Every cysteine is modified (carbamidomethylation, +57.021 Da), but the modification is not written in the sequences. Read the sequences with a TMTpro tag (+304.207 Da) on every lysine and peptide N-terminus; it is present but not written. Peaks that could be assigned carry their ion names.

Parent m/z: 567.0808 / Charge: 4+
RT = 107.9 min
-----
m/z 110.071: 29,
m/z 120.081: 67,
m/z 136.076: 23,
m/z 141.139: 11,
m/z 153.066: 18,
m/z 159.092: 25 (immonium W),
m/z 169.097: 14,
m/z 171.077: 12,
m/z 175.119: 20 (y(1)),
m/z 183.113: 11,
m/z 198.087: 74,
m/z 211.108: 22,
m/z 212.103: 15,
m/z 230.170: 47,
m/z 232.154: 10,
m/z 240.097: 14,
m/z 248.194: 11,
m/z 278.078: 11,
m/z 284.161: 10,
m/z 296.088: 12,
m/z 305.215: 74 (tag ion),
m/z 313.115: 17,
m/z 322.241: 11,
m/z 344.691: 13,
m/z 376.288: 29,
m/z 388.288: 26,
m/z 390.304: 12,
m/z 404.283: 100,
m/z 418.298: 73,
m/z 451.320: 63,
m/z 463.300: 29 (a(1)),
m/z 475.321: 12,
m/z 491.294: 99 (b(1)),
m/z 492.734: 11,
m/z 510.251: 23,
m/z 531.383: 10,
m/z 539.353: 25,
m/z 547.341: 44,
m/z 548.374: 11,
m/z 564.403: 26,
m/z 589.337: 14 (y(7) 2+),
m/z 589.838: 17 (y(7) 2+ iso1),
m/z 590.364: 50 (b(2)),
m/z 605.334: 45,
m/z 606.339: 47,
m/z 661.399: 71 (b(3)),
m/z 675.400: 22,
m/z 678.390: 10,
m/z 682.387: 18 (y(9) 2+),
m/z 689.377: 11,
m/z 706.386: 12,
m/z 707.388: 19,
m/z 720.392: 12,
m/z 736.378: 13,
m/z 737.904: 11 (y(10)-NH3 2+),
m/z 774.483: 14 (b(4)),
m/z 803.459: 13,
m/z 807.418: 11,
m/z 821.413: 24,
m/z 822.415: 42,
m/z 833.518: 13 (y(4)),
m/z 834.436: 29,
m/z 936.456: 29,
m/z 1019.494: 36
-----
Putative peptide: WVAIQSVSAWPEKR (99%)
Mods: only the fixed ones; Theoretical neutral mass: 2264.2927 Da; Intensity explained: 26%; Backbone bonds with an ion: 8 of 13; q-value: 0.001; Species: Homo sapiens; Precursor neutral mass: 2264.294 Da; Order not fixed by the main ion series: S6-V7, S8-W10, P11-K13

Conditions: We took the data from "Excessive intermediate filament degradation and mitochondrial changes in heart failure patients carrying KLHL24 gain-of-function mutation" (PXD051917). The sample was sourced from Homo sapiens. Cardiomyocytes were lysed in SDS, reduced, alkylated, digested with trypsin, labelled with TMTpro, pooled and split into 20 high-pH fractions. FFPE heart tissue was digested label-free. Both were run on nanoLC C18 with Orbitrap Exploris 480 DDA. Digested with trypsin. Instrument and fragmentation method: Orbitrap Exploris 480, HCD.